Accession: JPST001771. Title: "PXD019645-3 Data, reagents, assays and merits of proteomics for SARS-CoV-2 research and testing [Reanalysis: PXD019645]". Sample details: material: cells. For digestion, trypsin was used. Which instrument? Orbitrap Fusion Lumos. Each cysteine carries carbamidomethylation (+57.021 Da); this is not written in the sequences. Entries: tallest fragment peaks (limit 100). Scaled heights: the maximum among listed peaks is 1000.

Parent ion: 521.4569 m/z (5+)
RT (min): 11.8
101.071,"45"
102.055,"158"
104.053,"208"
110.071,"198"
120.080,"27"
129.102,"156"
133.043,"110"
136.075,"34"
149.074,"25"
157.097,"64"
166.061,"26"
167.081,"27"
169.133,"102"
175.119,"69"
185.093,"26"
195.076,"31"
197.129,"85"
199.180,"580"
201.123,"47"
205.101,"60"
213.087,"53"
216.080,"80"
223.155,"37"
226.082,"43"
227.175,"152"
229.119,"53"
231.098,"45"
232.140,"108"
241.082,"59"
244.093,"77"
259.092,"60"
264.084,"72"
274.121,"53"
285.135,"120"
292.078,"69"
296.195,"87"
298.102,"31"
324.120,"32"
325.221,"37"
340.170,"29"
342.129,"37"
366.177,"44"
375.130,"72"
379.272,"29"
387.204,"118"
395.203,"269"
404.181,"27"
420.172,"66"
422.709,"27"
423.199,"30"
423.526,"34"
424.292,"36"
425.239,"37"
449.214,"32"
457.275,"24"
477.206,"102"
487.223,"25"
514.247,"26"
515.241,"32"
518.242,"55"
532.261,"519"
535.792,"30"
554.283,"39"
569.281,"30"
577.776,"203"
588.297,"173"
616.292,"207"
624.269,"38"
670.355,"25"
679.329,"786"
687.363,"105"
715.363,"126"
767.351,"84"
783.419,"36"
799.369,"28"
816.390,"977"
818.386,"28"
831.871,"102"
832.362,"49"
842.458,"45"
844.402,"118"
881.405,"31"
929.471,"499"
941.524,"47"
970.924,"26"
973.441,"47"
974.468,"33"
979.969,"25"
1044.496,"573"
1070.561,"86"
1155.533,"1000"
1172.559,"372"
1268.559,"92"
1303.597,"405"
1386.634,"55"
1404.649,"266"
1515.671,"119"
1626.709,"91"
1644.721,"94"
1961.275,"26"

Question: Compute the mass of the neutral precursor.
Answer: 2602.248 Da, which is the difference m/z − 1.00728 multiplied by 5.

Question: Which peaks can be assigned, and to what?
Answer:
imm Q 101.071
imm E 102.055
imm M 104.053
imm H 110.071
imm F 120.080
imm C(cam) 133.043
imm Y 136.075
internal PV-CO 169.133
y1 175.119
internal PV 197.129
a2 199.180
internal VE-CO 201.123
internal ET-H2O 213.087
b2 227.175
internal VE 229.119
internal ET 231.098
y2 232.140
internal EE-H2O 241.082
internal QD 244.093
internal EE 259.092
internal CM-CO 264.084
internal LC 274.121
internal HF 285.135
internal CM 292.078
internal PVV 296.195
internal KPV 325.221
y5++ 340.170
internal DIH 366.177
internal MQD 375.130
b3 387.204
y3 395.203
internal CMK 420.172
internal KPVV 424.292
internal PVVE 425.239
y8-NH3++ 514.247
y4-NH3 515.241
b4 518.242
y4 532.261
b9++ 535.792
internal PVVEE 554.283
y9-H2O++ 577.776
y5 679.329
y12++ 767.351
y6-NH3 799.369
y6 816.390
y13++ 831.871
b7 842.458
y14++ 881.405
y7 929.471
b8 941.524
y8 1044.496
b9 1070.561
y9-NH3 1155.533
y9 1172.559
y10 1303.597
y11-H2O 1386.634
y11 1404.649
y12-H2O 1515.671
y13-H2O 1644.721

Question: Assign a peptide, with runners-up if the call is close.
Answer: LLCMKPVVEETMQDIHFHYGR
Match confidence: confident, 99%

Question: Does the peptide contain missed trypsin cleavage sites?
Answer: Zero.

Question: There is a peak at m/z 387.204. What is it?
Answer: m/z 387.204 is assigned as b3, that is, the first 3 residues (LLC), charge 1+.